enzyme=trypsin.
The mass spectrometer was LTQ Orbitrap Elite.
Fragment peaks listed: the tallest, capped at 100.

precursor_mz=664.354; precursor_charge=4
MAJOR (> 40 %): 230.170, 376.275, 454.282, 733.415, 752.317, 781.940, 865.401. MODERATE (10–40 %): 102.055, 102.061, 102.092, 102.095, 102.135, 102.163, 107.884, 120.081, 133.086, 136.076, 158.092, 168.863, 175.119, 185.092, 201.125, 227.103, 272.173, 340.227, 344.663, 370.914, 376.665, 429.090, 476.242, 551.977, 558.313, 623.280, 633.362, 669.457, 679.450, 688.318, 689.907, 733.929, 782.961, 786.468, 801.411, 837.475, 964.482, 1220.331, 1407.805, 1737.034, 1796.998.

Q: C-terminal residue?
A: Arginine (R)

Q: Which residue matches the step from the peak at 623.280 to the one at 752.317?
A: Here the gap is 129.037, a match for glutamate (E) with its residue mass of 129.043.

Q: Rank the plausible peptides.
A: (tmt)-DMM(ox)ELVQPSISGVDLDK(tmt)FR (0.95)

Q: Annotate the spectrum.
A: {"y12++": 781.940, "b4+": 752.317, "b5+": 865.401, "cleaved tag": 230.170, "y11++": 733.415, "y5++": 454.282, "b4-CH4SO+": 688.318, "immonium E": 102.055, "b3+": 623.280, "immonium F": 120.081, "y10++": 689.907, "b6+": 964.482, "int(PS)": 185.092, "y9++": 633.362, "y3++": 340.227, "y1+": 175.119, "b2+": 476.242, "int(SI)": 201.125, "y3+": 679.450, "y1-NH3+": 158.092}